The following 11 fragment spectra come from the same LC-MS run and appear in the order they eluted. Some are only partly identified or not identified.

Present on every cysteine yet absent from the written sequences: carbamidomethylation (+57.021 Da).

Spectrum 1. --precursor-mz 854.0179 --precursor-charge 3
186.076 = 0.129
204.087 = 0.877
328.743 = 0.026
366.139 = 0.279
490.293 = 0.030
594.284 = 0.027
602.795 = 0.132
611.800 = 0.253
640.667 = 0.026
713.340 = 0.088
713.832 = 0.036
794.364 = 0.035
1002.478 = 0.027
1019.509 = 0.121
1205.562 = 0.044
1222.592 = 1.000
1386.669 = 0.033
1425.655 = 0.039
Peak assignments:
- y10-H2O 2+, 602.80
- y10 2+, 611.80
- y10-NH3, 1205.56
- y10, 1222.59
Possible peptides: {"SFDMDYSSSCASGSEAEDRRFR": "35%", "none of these": "65%"}
Precursor neutral mass: 2559.032 Da

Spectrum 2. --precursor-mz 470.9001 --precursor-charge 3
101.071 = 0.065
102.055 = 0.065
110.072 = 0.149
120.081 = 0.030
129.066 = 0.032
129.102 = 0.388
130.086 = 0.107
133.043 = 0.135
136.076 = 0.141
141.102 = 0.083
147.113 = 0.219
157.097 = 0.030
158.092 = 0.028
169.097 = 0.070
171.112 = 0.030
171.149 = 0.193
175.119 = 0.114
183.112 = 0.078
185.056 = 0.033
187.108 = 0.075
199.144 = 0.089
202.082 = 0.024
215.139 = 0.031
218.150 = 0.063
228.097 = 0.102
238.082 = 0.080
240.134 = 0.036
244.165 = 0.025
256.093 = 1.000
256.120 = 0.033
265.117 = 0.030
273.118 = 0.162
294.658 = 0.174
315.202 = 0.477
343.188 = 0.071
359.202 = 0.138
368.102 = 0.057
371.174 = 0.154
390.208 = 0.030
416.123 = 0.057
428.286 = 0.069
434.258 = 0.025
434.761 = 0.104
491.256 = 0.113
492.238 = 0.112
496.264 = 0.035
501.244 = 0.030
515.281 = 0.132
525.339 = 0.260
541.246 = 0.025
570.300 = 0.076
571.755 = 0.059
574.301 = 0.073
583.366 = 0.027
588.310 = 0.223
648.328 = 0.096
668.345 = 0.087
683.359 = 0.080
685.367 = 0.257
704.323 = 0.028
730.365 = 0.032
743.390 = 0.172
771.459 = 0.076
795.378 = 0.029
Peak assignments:
- immonium Q, 101.07
- immonium Y, 136.08
- y1-NH3, 158.09
- y1, 175.12
- y5 2+, 294.66
- y3, 390.21
- y4, 491.26
- y5-H2O, 570.30
- y5, 588.31
- b6-H2O, 704.32
Possible peptides: {"KLDYDSTPTSQR": "85%", "none of these": "15%"}
Calculated mass: 1409.6787 Da
Precursor neutral mass: 1409.678 Da

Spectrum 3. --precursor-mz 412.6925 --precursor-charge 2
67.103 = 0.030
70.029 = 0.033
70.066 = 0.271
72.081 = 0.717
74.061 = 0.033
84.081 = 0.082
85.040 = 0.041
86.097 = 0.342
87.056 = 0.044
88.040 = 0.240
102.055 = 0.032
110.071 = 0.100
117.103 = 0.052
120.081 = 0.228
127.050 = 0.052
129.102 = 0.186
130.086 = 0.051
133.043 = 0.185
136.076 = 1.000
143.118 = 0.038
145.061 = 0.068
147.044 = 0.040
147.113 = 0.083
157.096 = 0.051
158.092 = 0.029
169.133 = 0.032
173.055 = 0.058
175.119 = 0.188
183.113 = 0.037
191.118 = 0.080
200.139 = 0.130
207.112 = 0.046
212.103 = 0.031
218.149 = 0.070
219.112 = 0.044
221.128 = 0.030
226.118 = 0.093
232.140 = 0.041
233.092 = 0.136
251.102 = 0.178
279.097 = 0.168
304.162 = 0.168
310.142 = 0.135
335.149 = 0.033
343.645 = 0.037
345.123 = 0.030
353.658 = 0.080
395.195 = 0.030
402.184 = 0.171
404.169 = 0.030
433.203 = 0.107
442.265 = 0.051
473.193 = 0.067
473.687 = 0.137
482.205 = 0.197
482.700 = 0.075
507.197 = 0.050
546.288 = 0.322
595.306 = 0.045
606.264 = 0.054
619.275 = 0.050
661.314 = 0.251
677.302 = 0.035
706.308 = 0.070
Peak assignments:
- immonium V, 72.08
- immonium D, 88.04
- immonium F, 120.08
- immonium C(cam), 133.04
- y1-NH3, 158.09
- y1, 175.12
- a2, 191.12
- b2, 219.11
- y2, 232.14
- y4, 507.20
- y5, 606.26
- y6, 677.30
Possible peptides: {"FAVCDGR": "75%", "none of these": "25%"}
Precursor neutral mass: 823.370 Da

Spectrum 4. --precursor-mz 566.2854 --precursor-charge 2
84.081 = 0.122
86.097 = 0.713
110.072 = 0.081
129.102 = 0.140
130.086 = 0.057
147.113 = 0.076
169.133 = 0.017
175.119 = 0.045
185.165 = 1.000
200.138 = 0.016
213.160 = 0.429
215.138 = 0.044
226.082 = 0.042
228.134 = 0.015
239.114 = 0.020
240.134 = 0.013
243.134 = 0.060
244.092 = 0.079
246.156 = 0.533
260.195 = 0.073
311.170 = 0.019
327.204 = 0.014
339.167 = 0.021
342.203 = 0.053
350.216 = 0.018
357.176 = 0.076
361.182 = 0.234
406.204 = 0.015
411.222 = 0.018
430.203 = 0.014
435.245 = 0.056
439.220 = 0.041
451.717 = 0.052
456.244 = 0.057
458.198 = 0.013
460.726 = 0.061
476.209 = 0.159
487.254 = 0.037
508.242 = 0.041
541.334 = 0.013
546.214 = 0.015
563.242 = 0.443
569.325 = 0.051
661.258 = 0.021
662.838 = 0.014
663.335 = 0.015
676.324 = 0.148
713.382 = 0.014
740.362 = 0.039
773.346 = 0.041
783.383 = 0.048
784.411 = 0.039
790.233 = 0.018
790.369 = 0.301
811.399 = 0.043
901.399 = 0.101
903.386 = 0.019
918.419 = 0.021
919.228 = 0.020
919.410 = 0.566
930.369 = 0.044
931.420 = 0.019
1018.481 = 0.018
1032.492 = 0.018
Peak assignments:
- immonium K-NH3, 84.08
- immonium L/I, 86.10
- y1, 175.12
- a2, 185.17
- b2, 213.16
- b3, 342.20
- b4-H2O, 439.22
- y6-NH3, 773.35
- y6, 790.37
- y7-H2O, 901.40
- y7, 919.41
- y8, 1018.48
Possible peptides: {"LVEDEEKNR": "45%", "none of these": "55%"}
Precursor neutral mass: 1130.556 Da

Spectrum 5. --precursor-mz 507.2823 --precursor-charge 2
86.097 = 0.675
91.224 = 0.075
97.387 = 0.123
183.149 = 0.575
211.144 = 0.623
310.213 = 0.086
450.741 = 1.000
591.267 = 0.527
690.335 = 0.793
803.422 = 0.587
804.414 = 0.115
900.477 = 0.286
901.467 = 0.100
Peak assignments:
- immonium L/I, 86.10
- a2, 183.15
- b2, 211.14
- int PLV, 310.21
- y8 2+, 450.74
- y5, 591.27
- y6, 690.34
- y7, 803.42
- y8, 900.48
Possible peptides: {"IPLVNACAR": "90%"}
Calculated mass: 1012.5488 Da
Precursor neutral mass: 1012.550 Da

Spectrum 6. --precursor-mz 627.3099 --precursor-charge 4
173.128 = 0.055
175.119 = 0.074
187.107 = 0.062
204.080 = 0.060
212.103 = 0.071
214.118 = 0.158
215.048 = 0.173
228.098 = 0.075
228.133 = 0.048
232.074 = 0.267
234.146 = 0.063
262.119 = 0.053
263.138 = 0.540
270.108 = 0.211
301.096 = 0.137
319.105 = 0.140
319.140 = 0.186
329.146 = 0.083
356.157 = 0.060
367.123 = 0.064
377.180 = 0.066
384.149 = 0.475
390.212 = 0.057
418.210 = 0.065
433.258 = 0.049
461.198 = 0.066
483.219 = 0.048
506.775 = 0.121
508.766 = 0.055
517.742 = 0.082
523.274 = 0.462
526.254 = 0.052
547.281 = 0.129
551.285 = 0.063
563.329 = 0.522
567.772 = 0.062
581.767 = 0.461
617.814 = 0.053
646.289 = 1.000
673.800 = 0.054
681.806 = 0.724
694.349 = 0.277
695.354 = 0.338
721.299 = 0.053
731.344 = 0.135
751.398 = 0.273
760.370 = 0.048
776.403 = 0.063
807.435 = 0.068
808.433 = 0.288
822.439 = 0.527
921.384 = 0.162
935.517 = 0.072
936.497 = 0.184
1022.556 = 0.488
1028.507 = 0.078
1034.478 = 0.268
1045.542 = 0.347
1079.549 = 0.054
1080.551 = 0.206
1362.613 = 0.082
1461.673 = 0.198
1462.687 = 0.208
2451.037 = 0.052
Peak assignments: no assignments
Possible peptides: none found
Precursor neutral mass: 2505.210 Da

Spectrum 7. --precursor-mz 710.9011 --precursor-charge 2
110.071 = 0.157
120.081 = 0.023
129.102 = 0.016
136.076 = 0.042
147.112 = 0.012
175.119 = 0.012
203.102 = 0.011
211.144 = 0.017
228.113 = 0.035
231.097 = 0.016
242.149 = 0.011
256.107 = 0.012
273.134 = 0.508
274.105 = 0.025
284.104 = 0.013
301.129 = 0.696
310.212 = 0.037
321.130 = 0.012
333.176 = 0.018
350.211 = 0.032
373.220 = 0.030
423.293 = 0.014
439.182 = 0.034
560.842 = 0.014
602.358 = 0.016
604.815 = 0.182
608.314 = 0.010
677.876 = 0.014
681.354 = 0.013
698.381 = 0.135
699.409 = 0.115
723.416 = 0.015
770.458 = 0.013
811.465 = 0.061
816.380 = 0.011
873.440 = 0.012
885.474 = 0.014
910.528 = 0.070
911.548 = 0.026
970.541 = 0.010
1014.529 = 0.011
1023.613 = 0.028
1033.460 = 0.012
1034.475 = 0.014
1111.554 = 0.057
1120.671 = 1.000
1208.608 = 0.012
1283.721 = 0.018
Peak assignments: no assignments
Possible peptides: no reliable match
Precursor neutral mass: 1419.788 Da

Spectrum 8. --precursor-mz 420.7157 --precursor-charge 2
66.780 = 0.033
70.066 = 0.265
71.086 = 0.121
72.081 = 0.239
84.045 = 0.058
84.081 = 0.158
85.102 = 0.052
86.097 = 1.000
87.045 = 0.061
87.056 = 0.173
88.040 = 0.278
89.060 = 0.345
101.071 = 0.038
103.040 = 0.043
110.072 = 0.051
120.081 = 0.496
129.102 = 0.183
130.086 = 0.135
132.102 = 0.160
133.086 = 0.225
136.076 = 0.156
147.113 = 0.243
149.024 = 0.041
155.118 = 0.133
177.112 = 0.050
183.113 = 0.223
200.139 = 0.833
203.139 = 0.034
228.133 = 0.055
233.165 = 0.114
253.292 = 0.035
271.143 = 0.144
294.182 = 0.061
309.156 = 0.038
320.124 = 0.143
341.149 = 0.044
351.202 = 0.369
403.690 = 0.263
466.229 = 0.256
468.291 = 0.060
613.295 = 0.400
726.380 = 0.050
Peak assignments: no assignments
Possible peptides: unidentified
Precursor neutral mass: 839.417 Da

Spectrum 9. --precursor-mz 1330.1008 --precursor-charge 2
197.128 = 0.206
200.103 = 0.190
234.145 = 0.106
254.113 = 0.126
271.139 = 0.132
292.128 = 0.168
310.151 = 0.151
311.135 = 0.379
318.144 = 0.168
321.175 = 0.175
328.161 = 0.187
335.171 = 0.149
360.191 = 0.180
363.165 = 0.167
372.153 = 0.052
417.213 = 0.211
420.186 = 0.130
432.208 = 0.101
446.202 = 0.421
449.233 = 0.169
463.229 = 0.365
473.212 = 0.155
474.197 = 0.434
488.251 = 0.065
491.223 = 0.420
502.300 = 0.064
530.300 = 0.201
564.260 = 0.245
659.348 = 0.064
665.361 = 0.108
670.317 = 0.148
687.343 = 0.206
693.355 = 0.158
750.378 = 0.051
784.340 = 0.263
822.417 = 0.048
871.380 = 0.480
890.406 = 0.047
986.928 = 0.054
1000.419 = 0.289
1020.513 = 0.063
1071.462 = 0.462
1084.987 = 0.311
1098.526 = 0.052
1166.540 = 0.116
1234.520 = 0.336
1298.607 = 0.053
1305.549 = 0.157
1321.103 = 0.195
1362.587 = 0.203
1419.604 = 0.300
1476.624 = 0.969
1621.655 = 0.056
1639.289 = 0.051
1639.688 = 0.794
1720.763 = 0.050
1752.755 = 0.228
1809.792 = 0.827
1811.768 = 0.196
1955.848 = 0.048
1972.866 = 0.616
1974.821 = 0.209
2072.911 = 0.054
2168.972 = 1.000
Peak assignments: no assignments
Possible peptides: unassigned
Precursor neutral mass: 2658.187 Da

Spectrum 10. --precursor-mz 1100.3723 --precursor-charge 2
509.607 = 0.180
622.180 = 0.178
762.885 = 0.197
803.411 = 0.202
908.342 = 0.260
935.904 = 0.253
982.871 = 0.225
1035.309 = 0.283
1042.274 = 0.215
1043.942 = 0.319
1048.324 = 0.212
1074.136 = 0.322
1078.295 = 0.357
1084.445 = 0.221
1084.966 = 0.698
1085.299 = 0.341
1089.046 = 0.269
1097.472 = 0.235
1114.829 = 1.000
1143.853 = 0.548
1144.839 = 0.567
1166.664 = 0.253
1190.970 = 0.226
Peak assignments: no assignments
Possible peptides: no confident match
Precursor neutral mass: 2198.730 Da

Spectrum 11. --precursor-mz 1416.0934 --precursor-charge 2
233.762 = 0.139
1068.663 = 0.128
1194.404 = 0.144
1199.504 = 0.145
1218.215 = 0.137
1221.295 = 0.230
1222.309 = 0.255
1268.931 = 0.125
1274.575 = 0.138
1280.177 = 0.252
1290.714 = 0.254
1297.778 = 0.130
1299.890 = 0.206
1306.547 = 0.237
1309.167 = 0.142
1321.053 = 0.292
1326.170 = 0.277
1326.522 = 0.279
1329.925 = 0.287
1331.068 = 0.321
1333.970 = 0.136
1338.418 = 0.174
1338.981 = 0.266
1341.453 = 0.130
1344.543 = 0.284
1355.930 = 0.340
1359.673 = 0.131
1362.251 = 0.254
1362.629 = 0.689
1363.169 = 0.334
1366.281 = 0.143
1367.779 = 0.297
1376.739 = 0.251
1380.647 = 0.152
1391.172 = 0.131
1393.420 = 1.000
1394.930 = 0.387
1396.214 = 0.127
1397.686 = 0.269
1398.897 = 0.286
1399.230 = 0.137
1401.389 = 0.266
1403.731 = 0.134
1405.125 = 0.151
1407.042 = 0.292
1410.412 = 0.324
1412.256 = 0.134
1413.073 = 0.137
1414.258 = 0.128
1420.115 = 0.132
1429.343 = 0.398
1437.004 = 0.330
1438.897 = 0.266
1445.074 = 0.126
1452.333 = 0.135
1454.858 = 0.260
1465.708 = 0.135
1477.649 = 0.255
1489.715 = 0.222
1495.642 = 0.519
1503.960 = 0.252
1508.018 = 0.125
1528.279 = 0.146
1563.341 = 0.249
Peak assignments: no assignments
Possible peptides: unassigned
Precursor neutral mass: 2830.172 Da

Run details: Sample source (organism): Nezara viridula. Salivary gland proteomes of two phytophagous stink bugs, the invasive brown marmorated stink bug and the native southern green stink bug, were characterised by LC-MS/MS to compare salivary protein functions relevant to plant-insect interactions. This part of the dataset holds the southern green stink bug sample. The protein sample was treated with trypsin for digestion. Instrument: Q Exactive Plus.